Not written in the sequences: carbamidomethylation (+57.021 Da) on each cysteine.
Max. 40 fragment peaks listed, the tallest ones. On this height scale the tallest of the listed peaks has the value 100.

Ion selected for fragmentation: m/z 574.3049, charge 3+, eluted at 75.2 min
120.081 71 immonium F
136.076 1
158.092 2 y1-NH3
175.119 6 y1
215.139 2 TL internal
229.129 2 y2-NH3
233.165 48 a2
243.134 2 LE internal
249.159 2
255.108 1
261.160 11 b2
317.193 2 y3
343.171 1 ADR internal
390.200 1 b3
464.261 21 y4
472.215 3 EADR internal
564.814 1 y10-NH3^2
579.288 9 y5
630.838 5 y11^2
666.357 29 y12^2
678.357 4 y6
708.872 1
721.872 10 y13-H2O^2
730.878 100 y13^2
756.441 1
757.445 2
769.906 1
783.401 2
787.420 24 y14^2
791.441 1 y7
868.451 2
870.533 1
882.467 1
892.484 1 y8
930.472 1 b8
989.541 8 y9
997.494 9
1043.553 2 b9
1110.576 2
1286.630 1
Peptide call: FLEADRPTLVDFAAR (99%)
Calculated mass: 1719.8944 Da | Bonds covered: 12 of 14 | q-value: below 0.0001 | Stretches of unproven order: D5-R6

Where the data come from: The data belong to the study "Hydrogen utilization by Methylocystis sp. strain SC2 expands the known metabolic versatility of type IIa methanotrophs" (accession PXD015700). The analysed material came from Methylocystis hydrogenophila. Conditions of this sample: strain: SC2; material: cells. Digestion was done with trypsin. The instrument used was Q Exactive.